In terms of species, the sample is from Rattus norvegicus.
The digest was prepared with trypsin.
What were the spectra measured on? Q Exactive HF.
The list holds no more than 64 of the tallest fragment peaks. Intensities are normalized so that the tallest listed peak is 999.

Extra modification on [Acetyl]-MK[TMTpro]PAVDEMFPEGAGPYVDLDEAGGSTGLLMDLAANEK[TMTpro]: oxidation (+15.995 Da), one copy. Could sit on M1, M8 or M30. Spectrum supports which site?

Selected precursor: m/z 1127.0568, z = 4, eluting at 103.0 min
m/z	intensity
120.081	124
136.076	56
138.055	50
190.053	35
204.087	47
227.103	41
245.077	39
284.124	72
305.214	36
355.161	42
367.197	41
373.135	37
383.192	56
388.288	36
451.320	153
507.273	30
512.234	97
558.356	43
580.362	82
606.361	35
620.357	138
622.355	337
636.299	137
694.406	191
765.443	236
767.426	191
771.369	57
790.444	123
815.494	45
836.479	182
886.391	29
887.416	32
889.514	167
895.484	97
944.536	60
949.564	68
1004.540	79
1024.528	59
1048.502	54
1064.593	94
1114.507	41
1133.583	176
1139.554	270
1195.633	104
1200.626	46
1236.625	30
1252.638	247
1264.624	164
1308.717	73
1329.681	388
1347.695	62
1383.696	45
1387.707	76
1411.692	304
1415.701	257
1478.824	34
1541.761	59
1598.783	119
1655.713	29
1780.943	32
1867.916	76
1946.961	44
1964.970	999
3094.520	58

On the basis of b2 at 622.355, b5 at 889.514 and b7 at 1133.583, the site that fits is M1, not M8. The observation of b2 at 622.355, b7 at 1133.583 and b9 at 1411.692 is consistent with M1 and inconsistent with M30. It is on M1, making the peptide [Acetyl]-M[Oxidation]K[TMTpro]PAVDEMFPEGAGPYVDLDEAGGSTGLLMDLAANEK[TMTpro].

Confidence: 0.99
Fragment matches: 451.320 = y1, 580.362 = y2, 694.406 = y3, 765.443 = y4, 836.479 = y5, 949.564 = y6, 1064.593 = y7, 1195.633 = y8, 1308.717 = y9, 1478.824 = y11, 1780.943 = y15, 3094.520 = y28, 190.053 = b1, 622.355 = b2, 790.444 = b4, 889.514 = b5, 1004.540 = b6, 1133.583 = b7, 1264.624 = b8, 1411.692 = b9, 558.356 = b2-64, 1200.626 = b8-64, 1347.695 = b9-64, 1236.625 = a8, 1383.696 = a9, 284.124 = internal-PEG, 355.161 = internal-PEGA, 373.135 = internal-DEAG, 383.192 = internal-PAVD, 512.234 = internal-PAVDE, 120.081 = immonium F, 136.076 = immonium Y, 305.214 = tag ion